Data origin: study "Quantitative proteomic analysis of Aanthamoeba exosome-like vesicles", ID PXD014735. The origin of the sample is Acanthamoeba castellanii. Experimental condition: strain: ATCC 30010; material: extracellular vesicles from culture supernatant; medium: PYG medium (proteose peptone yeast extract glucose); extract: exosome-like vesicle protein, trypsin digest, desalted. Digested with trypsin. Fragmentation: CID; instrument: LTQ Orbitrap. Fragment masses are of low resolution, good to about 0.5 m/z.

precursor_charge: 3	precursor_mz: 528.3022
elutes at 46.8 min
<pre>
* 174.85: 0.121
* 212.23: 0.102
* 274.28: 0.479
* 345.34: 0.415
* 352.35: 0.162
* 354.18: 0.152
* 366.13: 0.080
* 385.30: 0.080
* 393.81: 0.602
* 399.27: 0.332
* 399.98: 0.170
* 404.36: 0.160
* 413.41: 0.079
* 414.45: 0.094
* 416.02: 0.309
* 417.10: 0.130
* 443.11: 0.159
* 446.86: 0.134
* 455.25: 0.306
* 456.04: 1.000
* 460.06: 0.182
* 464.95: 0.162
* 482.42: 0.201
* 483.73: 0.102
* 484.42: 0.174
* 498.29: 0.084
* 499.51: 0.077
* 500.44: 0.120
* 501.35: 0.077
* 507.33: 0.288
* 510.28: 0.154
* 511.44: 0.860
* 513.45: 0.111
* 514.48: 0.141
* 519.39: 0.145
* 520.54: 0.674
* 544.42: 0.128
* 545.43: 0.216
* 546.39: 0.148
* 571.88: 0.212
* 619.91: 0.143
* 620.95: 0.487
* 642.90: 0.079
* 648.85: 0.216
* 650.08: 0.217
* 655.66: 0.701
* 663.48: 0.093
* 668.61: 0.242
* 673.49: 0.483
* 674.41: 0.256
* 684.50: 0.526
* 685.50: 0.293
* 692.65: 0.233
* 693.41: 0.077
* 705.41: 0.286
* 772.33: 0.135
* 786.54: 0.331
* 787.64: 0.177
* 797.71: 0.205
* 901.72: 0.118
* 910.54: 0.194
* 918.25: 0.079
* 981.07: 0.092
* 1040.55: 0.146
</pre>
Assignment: AQATAAGIIIEQAAVR
Match confidence: 99%
PTMs: none
Calculated mass: 1581.8839 Da
Mass error: +0.6 ppm
Intensity explained: 54%
Protein: Leucine-binding protein domain-containing protein (ACA1_279470, L8H749)
Position in protein: 526-541
Species: Acanthamoeba castellanii
Stretches of unproven order: A1-Q2, A3-A6, G7-I8, Q12-A13, V15-R16
Fragment ions: 274.28 y_2; 345.34 y_3; 393.81 y_7++; 399.27 b_9++; 446.86 b_10-H2O++; 456.04 b_10++; 511.44 b_11-H2O++; 514.48 b_6; 520.54 b_11++; 544.42 y_5; 619.91 b_13++; 655.66 b_14++; 673.49 y_6; 674.41 y_6 13C; 684.50 b_8; 685.50 b_8 13C; 692.65 y_14++; 786.54 y_7; 787.64 y_7 13C; 910.54 b_10